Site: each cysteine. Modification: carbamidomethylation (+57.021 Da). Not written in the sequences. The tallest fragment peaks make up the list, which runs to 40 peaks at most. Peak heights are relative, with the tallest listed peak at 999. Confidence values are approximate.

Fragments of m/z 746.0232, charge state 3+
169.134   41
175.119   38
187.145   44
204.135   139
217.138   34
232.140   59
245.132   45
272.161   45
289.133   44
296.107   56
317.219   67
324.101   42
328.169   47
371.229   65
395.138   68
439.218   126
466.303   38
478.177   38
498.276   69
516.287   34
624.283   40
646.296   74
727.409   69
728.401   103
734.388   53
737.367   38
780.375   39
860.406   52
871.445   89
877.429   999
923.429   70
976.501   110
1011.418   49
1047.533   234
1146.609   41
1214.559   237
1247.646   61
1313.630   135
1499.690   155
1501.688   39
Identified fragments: y2 +GK = 204.14, y3 +L = 317.22, y7 = 734.39, y8 +H = 871.45, y12 = 1214.56, y13 +V = 1313.63, y15 +GE = 1499.69, b2 +KC = 289.13, b5 +YAT = 624.28, b6 +I = 737.37, b8 +GE = 923.43, y4-NH3 = 371.23, int TIG = 272.16, int CYA = 395.14
Assignment: KCYATIGEVGNGDHMNTALGK
Estimated confidence: strong, 90%
Other candidates: none in contention
Modified residues: only the fixed ones
Elemental formula: C93H150N28O32S2
Precursor error: +2.9 ppm
Explained intensity: 33%
Bonds covered: 9 of 20
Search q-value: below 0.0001
Protein match: Large ribosomal subunit protein uL2 (rplB, A0A0B7GXP4)
Residues: 187-207
Order taken from the database: K1-C2, Y3-T5, G7-E8, G10-D13, M15-A18, G20-K21
Apparently also in the isolation window: LMTVAVPPQHADGR, charge 2, m/z 746.39; its peaks: y1 = 175.12, y2 = 232.14, b2 = 245.13, b5 = 516.29, y7 = 780.38, y8 = 877.43, y9 = 976.50, y10 = 1047.53, y11 = 1146.61, y12 = 1247.65

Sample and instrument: Proteolytic enzyme: trypsin. Instrument = Q Exactive.